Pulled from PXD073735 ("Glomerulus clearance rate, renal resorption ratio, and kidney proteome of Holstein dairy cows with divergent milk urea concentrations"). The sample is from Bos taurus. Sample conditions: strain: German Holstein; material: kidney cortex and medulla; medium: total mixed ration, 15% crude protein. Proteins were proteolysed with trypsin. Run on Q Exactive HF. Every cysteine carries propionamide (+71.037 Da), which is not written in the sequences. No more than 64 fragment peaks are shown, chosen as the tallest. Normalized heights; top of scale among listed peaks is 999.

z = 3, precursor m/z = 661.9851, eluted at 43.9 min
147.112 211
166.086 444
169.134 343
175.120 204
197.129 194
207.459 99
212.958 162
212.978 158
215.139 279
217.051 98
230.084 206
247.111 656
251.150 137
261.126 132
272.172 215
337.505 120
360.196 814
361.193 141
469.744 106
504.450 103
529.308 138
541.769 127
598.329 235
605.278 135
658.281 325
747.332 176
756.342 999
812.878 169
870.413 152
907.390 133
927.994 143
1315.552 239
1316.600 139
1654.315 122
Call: VM[+15.9949]LLPVGSADDGAHSQNEK, probability 0.90
Mods: oxidation on M2; Theoretical neutral mass: 1982.9368 Da; Precursor mass error: -1.7 ppm; Source protein: Cytosolic non-specific dipeptidase (CNDP2, Q3ZC84); Protein's organism: Bos taurus; Neutral mass: 1982.933 Da
Assignments: y1 = 147.112, PV-CO internal = 169.134, PV internal = 197.129, b2 = 247.111, M[+15.9949]L internal = 261.126, b3 = 360.196, y13^2 = 658.281, y15-H2O^2 = 747.332, y15^2 = 756.342, y16^2 = 812.878, y8 = 870.413, y13 = 1315.552